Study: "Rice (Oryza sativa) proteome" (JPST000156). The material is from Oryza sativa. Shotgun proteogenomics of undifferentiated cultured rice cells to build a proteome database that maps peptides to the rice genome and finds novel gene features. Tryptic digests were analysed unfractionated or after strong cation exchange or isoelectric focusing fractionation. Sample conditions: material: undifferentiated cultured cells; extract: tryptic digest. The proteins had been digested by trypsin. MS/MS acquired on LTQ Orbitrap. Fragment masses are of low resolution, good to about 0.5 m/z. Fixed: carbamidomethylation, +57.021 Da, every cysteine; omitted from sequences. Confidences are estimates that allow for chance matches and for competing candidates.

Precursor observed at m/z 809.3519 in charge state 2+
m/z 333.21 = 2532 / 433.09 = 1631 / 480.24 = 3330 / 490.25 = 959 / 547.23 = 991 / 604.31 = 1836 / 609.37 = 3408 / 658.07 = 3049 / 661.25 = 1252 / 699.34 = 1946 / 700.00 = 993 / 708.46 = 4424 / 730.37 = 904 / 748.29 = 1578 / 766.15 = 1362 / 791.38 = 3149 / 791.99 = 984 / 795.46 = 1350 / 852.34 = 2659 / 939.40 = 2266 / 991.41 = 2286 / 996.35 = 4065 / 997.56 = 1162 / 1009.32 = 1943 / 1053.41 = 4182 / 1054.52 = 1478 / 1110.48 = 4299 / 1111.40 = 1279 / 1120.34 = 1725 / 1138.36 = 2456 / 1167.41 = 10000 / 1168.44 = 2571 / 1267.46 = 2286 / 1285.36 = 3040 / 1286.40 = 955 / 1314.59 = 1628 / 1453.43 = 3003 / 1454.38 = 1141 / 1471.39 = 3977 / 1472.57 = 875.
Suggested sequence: SDTFGGGGSGWEFWK
Reliability: near certain
Close rivals: none
PTMs: none; Calculated mass: 1616.6896 Da; Mass error: -0.2 ppm; Share of listed intensity explained: 89%; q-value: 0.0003
Peak identities: {"333.21": "y2", "480.24": "y3", "609.37": "y4", "795.46": "y5", "852.34": "y6", "939.40": "y7", "996.35": "y8", "1053.41": "y9", "1110.48": "y10", "1167.41": "y11", "1314.59": "y12", "658.07": "y12^2", "708.46": "y13^2", "766.15": "b9", "1009.32": "b11", "1138.36": "b12", "1285.36": "b13", "1471.39": "b14", "699.34": "y13-18^2", "433.09": "b4-18", "547.23": "b6-18", "661.25": "b8-18", "748.29": "b9-18", "991.41": "b11-18", "1120.34": "b12-18", "1267.46": "b13-18", "1453.43": "b14-18", "1054.52": "y9 isotope", "1111.40": "y10 isotope", "1168.44": "y11 isotope", "1286.40": "b13 isotope", "1454.38": "b14-18 isotope", "1472.57": "b14 isotope"}